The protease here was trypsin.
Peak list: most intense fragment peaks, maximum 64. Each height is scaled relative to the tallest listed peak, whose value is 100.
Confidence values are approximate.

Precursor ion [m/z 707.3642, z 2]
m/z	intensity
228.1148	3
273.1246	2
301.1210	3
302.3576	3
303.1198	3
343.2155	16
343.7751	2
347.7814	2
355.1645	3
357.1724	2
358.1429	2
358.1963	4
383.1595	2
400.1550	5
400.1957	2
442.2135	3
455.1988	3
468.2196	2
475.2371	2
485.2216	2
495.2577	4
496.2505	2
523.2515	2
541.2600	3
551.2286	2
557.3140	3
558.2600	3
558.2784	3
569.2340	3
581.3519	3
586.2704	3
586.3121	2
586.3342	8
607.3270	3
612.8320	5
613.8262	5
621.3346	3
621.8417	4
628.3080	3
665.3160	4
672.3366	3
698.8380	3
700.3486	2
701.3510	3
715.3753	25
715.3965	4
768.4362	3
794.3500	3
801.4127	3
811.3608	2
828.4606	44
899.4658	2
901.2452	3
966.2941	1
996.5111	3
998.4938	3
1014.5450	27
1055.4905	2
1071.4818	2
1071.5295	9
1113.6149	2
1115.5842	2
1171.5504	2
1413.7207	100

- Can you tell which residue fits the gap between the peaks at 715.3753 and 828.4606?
  Gap: 113.0853 | Match: leucine or isoleucine (L/I) | Residue mass: 113.0841

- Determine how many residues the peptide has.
  12 residues long.

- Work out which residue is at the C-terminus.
  R (arginine).

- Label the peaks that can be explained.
  y3 +PAR	343.2155
y5 +KD	586.3342
y6 +E	715.3753
y6 2+	358.1963
y7 +I	828.4606
y8 +W	1014.5450
y9 +V	1113.6149
y9 2+	557.3140
y10 2+ +Q	621.3346
b3 +GDQ	301.1210
b5 +VW	586.2704
b9	1071.5295
y8-H2O	996.5111
y10-NH3 2+	612.8320
b4-NH3	383.1595
b5-NH3	569.2340
b7-NH3	811.3608
a3	273.1246
parent-NH3 2+	698.8380
parent	1413.7207
y10 2+ isotope	621.8417

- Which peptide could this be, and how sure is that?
  * GDQVWIEKDPAR (99%)

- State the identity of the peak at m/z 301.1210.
  The signal at m/z 301.1210 corresponds to b3, namely the first 3 residues (GDQ), charge 1+.

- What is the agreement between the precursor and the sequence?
  The expected m/z is 707.3597, making the error +6.4 ppm.